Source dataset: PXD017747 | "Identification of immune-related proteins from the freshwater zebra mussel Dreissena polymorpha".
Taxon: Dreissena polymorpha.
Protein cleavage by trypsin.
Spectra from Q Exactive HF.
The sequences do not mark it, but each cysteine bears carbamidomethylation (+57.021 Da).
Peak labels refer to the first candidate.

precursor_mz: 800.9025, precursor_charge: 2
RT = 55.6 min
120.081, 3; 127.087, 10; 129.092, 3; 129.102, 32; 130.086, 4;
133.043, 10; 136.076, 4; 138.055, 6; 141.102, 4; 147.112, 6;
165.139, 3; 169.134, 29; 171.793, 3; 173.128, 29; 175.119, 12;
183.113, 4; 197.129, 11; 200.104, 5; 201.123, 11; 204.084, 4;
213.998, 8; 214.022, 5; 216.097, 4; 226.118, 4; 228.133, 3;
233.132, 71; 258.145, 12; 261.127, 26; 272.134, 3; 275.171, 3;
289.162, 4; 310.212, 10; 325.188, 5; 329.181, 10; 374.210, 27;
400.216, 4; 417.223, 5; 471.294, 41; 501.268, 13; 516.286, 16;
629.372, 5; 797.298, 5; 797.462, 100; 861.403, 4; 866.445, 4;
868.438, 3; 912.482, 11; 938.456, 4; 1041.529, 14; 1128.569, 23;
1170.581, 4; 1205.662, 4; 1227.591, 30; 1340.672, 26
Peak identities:
y1: 175.12
y2: 289.16
y3: 417.22
y4: 516.29
y5: 629.37
y7: 797.46
y8: 912.48
y9: 1041.53
y10: 1170.58
y11: 1227.59
y12: 1340.67
b2: 261.13
b3: 374.21
y2-NH3: 272.13
b2-CH4SO: 197.13
b3-CH4SO: 310.21
a2: 233.13
int. VQ: 228.13
Top hit: M[+15.9949]ILGEEDPAIVQNR (99%)
Mods: oxidation on M1 | Theoretical neutral mass: 1599.7927 Da | Precursor error: -1.4 ppm | Matched intensity: 54% | Bond coverage: 11 of 13 | Precursor neutral mass: 1599.790 Da